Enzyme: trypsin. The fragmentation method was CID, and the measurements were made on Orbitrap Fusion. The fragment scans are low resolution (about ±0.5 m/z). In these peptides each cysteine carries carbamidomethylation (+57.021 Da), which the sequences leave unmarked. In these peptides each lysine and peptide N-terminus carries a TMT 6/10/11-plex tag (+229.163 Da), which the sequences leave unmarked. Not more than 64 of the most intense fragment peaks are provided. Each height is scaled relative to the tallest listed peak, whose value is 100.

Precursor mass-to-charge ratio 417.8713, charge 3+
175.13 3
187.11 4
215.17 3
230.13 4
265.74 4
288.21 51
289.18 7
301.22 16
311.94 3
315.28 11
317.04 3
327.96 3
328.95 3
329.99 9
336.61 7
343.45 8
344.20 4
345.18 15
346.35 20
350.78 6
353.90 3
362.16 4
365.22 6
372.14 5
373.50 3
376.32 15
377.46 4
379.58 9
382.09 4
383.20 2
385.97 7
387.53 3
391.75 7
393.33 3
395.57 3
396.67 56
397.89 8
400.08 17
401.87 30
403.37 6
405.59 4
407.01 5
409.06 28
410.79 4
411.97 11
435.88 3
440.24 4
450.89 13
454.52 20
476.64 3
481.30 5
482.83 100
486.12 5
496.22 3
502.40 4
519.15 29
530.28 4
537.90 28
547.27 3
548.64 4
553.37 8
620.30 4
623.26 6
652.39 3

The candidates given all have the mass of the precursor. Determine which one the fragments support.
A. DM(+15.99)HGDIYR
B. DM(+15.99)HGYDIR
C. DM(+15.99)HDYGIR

B
In terms of matched b and y ions, the counts are 8 for A, 10 for B and 8 for C.

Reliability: 95%
Assignments:
m/z 175.13: y1
m/z 288.21: y2
m/z 315.28: b3^2+
m/z 345.18: b1
m/z 403.37: y3
m/z 411.97: precursor-H2O^3+
m/z 454.52: y7^2+
m/z 482.83: b6^2+
m/z 623.26: y5